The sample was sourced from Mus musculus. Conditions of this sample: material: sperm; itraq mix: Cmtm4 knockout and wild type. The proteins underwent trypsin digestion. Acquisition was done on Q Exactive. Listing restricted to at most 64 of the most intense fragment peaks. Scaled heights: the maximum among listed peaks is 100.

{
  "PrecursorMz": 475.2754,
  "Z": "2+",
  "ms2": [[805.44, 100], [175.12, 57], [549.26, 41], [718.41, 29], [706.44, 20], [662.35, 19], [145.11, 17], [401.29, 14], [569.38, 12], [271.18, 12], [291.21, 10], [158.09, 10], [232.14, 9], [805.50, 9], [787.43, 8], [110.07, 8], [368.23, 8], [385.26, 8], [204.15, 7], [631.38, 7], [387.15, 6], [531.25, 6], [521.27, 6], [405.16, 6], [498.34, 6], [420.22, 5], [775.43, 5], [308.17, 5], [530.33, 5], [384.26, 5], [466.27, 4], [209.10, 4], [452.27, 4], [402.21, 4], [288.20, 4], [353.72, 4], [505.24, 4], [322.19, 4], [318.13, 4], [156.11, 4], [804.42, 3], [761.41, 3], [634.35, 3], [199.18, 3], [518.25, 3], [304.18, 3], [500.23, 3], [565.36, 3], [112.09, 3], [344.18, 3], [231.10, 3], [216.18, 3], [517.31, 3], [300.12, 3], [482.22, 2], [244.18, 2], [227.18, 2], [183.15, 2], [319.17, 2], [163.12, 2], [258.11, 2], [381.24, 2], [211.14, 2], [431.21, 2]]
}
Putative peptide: [iTRAQ4plex]-SSTELLR, 0.99
Molecular formula: C37[13C]3H72N11[15N]O14
Theoretical neutral mass: 948.5362 Da
Mass error: +0.1 ppm
Bond coverage: 6 of 6
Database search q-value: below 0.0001
Protein: Enoyl-[acyl-carrier-protein] reductase, mitochondrial (Mecr, Q9DCS3)
Residues: 268-274
Observed mass: 948.536 Da
Residues whose order the peaks leave open: none
Marked peaks: 112.09 imm R-NH3, 145.11 cleaved tag, 158.09 y1-NH3, 175.12 y1, 199.18 int LL-CO, 204.15 a1, 227.18 int LL, 231.10 int TE, 232.14 b1, 271.18 y2-NH3, 288.20 y2, 300.12 int STE-H2O, 318.13 int STE, 319.17 b2, 344.18 int TEL, 384.26 y3-NH3, 401.29 y3, 402.21 b3-H2O, 420.22 b3, 431.21 int STEL, 466.27 prec-H2O^2, 521.27 a4, 530.33 y4, 531.25 b4-H2O, 549.26 b4, 631.38 y5, 634.35 a5, 662.35 b5, 718.41 y6, 775.43 b6